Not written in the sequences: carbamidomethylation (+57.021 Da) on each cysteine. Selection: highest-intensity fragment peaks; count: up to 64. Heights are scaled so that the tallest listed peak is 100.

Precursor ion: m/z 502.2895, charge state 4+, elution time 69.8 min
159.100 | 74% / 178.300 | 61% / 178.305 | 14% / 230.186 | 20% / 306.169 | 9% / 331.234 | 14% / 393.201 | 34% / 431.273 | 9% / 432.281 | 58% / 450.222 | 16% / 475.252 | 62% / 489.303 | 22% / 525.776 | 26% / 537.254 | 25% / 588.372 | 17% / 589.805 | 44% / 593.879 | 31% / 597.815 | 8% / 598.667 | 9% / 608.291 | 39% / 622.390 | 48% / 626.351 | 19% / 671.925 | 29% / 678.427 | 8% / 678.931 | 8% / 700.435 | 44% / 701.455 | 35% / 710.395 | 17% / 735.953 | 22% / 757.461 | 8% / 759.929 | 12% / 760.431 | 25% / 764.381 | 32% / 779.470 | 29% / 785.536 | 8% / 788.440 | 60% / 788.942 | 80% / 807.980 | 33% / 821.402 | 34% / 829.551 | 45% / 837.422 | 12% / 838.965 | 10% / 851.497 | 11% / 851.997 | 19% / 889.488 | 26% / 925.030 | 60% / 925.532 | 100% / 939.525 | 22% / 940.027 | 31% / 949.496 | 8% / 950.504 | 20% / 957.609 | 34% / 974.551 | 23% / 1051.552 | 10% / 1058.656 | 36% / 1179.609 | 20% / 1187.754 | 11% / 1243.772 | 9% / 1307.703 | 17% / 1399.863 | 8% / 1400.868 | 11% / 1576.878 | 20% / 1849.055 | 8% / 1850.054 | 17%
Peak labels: {"925.532": "c19++ isotope", "788.942": "z16++ isotope", "159.100": "z1", "475.252": "z10++", "925.030": "c19++", "788.440": "z16++", "432.281": "c4", "622.390": "c12++", "829.551": "c8", "589.805": "z12++", "700.435": "c14++", "608.291": "z6", "1058.656": "c10", "701.455": "c7", "393.201": "z3", "821.402": "z9", "957.609": "c9", "807.980": "c17++", "764.381": "z8", "593.879": "c11++", "779.470": "c16++", "671.925": "c13++", "889.488": "z18++", "525.776": "z11++", "537.254": "z5", "735.953": "c15++", "489.303": "c5", "950.504": "z10+H", "1576.878": "z16+H", "230.186": "c2", "1179.609": "z12+H", "851.997": "c18++ isotope", "626.351": "z19+++", "588.372": "c6", "710.395": "z14++", "1307.703": "z13+H", "1850.054": "c19 isotope", "450.222": "z4", "331.234": "c3", "837.422": "y9", "759.929": "z15++", "851.497": "c18++", "1400.868": "c14 isotope", "838.965": "z17++", "1051.552": "z11+H", "1243.772": "c12", "431.273": "c4-H", "306.169": "z2", "1399.863": "c14", "949.496": "z10", "1849.055": "c19"}
Peptide call: LVTTGVLKQTKGVGASGSFR
Confidence: 0.99
Monoisotopic mass: 2005.1320 Da | Error: -1.6 ppm | Share of listed intensity explained: 86% | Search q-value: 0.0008 | Source protein: Histone H1.0 (H1-0, P07305) | Precursor neutral mass: 2005.129 Da | Residues the ladder does not order: none

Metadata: Species: Homo sapiens. The sample: strain: U2OS; material: cells; genotype: HPF1 knockout; treatment: hydrogen peroxide; dose: 2 mM; time: 10 min; extract: nuclear soluble fraction, mono-ADP-ribose peptide enrichment. Protease: trypsin. Acquisition: ETD on Orbitrap Fusion Lumos.